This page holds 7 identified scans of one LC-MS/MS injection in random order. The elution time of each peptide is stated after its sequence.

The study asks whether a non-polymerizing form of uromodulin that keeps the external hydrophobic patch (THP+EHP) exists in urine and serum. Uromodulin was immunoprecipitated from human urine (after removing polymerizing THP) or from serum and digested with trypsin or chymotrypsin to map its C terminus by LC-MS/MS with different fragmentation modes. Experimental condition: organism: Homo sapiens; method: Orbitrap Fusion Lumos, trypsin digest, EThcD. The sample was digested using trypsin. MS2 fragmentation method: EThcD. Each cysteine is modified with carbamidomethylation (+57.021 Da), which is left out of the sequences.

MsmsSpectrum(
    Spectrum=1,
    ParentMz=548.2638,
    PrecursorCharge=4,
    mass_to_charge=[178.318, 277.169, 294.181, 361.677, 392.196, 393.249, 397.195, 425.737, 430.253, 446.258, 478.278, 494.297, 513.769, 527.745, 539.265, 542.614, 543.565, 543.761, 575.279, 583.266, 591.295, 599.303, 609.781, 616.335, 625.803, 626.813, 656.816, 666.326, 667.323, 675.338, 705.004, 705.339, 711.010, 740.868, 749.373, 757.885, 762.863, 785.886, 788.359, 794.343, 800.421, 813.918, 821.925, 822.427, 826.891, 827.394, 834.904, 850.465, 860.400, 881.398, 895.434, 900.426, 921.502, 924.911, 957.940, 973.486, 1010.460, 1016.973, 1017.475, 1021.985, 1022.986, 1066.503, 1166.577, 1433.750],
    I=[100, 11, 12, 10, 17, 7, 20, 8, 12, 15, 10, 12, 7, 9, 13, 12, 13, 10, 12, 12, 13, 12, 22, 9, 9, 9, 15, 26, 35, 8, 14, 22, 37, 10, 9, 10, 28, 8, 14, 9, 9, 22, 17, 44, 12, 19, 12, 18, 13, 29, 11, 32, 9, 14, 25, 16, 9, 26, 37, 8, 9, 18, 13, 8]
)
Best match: MKDFQDIDAHLEDWSALR - confident, 99%
Peak labels:
- c2, 277.169
- c3, 392.196
- z4, 430.253
- c4, 539.265
- precursor-18(4+), 543.761
- z10(2+), 591.295
- y10(2+), 599.303
- c10(2+), 609.781
- z5, 616.335
- y11(2+), 656.816
- c11(2+), 666.326
- c5, 667.323
- z13(2+), 762.863
- c13(2+), 788.359
- z14(2+), 826.891
- z14(2+) 13C, 827.394
- y14(2+), 834.904
- z7, 860.400
- c14(2+), 881.398
- c7, 895.434
- z15(2+), 900.426
- c15(2+), 924.911
- z16(2+), 957.940
- z8, 973.486
- c8, 1010.460
- c17(2+), 1016.973
- c17(2+) 13C, 1017.475
- z17(2+), 1021.985
RT: 107.9 min

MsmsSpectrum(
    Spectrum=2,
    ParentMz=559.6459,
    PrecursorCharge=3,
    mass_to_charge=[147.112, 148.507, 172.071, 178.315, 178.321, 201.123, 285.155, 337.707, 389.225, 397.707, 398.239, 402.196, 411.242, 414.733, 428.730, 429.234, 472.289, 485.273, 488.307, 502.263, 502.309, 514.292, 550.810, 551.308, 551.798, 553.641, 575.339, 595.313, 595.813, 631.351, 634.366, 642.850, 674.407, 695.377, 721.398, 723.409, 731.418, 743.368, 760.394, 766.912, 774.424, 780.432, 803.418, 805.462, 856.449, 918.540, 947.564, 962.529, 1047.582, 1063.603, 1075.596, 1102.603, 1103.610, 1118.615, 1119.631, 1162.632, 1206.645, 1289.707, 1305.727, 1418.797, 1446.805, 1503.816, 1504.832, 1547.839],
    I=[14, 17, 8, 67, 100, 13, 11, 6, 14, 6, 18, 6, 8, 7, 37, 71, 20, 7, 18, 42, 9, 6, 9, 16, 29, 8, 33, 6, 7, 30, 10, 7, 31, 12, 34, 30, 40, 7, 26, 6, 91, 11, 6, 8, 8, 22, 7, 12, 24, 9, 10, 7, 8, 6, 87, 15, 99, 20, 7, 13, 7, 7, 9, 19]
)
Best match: TNRLEELFVSLVEK - confident, 99%
Peak labels:
- y1, 147.112
- int SL, 201.123
- y6(2+), 337.707
- c3, 389.225
- y7(2+), 411.242
- b7(2+), 428.730
- int SLVE, 429.234
- z4, 472.289
- y4, 488.307
- b8(2+), 502.263
- c4, 502.309
- b9(2+), 551.798
- precursor-18(3+), 553.641
- y5, 575.339
- b10(2+), 595.313
- b10(2+) 13C, 595.813
- c5, 631.351
- b11-18(2+), 642.850
- y6, 674.407
- z12(2+), 723.409
- y12(2+), 731.418
- b6, 743.368
- c6, 760.394
- c13(2+), 774.424
- z13(2+), 780.432
- z7, 805.462
- b7, 856.449
- z8, 918.540
- z9, 1047.582
- y9, 1063.603
- c10, 1206.645
- z11, 1289.707
- y11, 1305.727
- c12, 1418.797
- c13, 1547.839
RT: 138.9 min

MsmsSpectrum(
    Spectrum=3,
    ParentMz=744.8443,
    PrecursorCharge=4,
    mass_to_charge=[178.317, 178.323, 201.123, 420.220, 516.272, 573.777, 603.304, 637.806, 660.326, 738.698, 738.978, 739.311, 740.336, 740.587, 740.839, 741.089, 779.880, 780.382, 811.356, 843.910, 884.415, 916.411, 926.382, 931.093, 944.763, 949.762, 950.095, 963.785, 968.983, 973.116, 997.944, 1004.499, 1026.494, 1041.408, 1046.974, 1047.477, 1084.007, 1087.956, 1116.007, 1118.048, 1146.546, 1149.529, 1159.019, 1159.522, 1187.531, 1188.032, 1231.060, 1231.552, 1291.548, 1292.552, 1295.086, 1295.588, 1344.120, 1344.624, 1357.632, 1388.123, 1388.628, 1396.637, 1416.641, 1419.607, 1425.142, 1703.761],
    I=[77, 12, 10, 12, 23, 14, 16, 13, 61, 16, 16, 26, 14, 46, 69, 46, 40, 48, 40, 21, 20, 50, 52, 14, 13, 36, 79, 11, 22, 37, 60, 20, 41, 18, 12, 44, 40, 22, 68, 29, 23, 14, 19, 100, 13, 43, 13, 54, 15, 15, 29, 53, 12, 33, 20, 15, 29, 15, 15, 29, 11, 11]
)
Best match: QGWQYMDDLHQNIGQYVHSGSKPCK - confident, 99%
Peak labels:
- z4, 516.272
- z10(2+), 573.777
- z5, 603.304
- z11(2+), 637.806
- z6, 660.326
- precursor-18(4+), 740.336
- precursor-17(4+), 740.587
- precursor-17(4+) 13C, 740.839
- precursor-17(4+) 13C2, 741.089
- z14(2+), 779.880
- z14(2+) 13C, 780.382
- c6, 811.356
- z15(2+), 843.910
- z8, 884.415
- c15(2+), 916.411
- c7, 926.382
- y23(3+), 931.093
- z24(3+), 944.763
- c24(3+), 949.762
- y24(3+), 950.095
- z17(2+), 968.983
- c16(2+), 997.944
- z18(2+), 1026.494
- c8, 1041.408
- c17(2+), 1047.477
- z19(2+), 1084.007
- c18(2+), 1116.007
- z10, 1146.546
- z20(2+), 1149.529
- c19(2+), 1159.522
- c20(2+), 1188.032
- z21(2+), 1231.060
- c21(2+), 1231.552
- c10, 1291.548
- c10 13C, 1292.552
- z22(2+), 1295.086
- c22(2+), 1295.588
- c23(2+), 1344.120
- c23(2+) 13C, 1344.624
- z23(2+), 1388.123
- z23(2+) 13C, 1388.628
- z24(2+), 1416.641
- c11, 1419.607
- c14, 1703.761
RT: 79.0 min

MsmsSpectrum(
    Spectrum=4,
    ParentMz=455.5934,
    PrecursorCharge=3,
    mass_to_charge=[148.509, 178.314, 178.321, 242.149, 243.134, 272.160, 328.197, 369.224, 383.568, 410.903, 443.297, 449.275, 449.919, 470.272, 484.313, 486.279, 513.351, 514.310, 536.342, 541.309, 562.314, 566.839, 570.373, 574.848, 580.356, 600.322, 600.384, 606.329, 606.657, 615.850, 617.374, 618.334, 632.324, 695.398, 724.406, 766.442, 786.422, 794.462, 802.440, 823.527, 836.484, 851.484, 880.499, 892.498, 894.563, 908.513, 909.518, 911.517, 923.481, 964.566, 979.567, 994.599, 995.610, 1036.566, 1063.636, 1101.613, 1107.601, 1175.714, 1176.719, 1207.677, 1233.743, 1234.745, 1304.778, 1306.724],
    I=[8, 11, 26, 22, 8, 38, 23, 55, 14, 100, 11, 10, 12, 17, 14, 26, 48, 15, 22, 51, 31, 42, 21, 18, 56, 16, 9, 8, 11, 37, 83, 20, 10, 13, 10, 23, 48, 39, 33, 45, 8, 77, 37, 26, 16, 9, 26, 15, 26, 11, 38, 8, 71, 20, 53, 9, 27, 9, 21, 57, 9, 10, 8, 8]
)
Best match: IQALHSVNVEVR - confident, 99%
Peak labels:
- b2, 242.149
- c4, 443.297
- precursor-17(3+), 449.919
- z4, 486.279
- y10(2+), 562.314
- c5, 580.356
- z5, 600.322
- z11(2+), 618.334
- z7, 786.422
- y7, 802.440
- c8, 880.499
- z8, 923.481
- c9, 979.567
- z9, 1036.566
- z10, 1107.601
- c11, 1207.677
RT: 45.0 min

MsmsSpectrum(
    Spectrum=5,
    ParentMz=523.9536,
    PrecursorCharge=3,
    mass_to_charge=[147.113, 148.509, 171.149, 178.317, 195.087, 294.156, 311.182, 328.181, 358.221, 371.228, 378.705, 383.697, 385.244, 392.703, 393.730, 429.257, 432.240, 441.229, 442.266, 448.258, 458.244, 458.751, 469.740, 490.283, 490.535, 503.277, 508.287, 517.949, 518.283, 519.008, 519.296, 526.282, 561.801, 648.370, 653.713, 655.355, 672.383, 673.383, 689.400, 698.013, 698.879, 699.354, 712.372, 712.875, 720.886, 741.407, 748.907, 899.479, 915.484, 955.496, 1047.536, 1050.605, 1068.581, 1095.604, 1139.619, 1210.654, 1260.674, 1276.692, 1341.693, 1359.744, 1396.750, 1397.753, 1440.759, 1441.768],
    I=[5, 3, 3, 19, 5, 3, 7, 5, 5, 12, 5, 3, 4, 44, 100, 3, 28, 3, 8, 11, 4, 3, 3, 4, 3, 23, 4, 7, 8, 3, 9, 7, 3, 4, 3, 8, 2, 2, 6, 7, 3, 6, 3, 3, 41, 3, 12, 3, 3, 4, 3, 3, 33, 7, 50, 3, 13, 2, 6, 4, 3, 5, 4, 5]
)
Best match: GHVTIFEPGLAAMVK - confident, 99%
Peak labels:
- y1, 147.113
- b2, 195.087
- b3, 294.156
- c3, 311.182
- b6(2+), 328.181
- b7-18(2+), 383.697
- b7(2+), 392.703
- y8(2+), 393.730
- z4, 432.240
- b8(2+), 441.229
- y4, 448.258
- b9(2+), 469.740
- z5, 503.277
- b5, 508.287
- precursor-18(3+), 517.949
- precursor-18(3+) 13C, 518.283
- y5, 519.296
- b10(2+), 526.282
- b11(2+), 561.801
- b6, 655.355
- c6, 672.383
- z7, 673.383
- y7, 689.400
- b14(2+), 712.372
- b14(2+) 13C, 712.875
- c14(2+), 720.886
- z14(2+), 748.907
- z9, 899.479
- c9, 955.496
- c10, 1068.581
- c11, 1139.619
- c12, 1210.654
- z12, 1260.674
- y12, 1276.692
- c13, 1341.693
- z13, 1359.744
- c14, 1440.759
- c14 13C, 1441.768
RT: 89.7 min

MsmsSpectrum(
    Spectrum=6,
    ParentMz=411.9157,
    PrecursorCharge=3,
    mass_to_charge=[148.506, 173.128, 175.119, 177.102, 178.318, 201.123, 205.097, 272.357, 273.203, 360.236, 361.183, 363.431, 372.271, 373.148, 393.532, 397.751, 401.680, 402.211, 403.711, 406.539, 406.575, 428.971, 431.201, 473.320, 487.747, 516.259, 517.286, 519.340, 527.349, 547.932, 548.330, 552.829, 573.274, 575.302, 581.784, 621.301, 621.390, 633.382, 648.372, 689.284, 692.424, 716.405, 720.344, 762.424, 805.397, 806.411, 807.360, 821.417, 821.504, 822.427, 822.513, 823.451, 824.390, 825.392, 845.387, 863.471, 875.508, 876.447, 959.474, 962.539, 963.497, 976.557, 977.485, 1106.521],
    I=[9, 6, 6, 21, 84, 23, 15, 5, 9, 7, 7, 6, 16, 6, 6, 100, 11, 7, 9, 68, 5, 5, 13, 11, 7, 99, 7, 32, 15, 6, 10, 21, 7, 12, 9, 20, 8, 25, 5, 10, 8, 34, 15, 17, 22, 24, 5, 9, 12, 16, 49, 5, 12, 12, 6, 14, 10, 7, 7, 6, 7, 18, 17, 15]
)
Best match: RVVFNEITKK - confident, 99%
Peak labels:
- c2, 273.203
- z3, 360.236
- c3, 372.271
- z4, 473.320
- c4, 519.340
- c9(2+), 552.829
- c5, 633.382
- z6, 716.405
- c6, 762.424
- z7, 863.471
- c7, 875.508
- z8, 962.539
- c8, 976.557
RT: 14.6 min

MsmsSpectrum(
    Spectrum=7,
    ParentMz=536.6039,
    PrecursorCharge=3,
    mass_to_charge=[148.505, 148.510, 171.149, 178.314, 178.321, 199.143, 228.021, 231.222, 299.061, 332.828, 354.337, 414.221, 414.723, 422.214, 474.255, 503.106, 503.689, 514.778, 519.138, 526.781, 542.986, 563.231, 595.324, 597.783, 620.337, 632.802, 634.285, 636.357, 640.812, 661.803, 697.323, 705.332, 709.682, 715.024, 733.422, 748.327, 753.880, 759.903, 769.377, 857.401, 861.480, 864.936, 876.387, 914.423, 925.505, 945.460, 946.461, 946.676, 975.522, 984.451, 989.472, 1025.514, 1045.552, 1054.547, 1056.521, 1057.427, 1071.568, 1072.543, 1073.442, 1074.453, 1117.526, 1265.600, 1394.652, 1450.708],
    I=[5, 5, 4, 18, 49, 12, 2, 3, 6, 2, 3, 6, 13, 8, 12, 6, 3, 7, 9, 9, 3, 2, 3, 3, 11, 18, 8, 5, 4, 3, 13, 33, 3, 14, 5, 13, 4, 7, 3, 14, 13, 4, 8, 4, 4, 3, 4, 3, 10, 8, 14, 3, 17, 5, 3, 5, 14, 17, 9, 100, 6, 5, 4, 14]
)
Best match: VVEECNQIQVHPR - confident, 99%
Peak labels:
- a2, 171.149
- b2, 199.143
- c4, 474.255
- z5, 620.337
- z10(2+), 632.802
- c5, 634.285
- y5, 636.357
- y10(2+), 640.812
- z11(2+), 697.323
- y11(2+), 705.332
- z6, 733.422
- c6, 748.327
- z7, 861.480
- c7, 876.387
- z8, 975.522
- c8, 989.472
- c9, 1117.526
- z10+1, 1265.600
- z11+1, 1394.652
- c12, 1450.708
RT: 27.6 min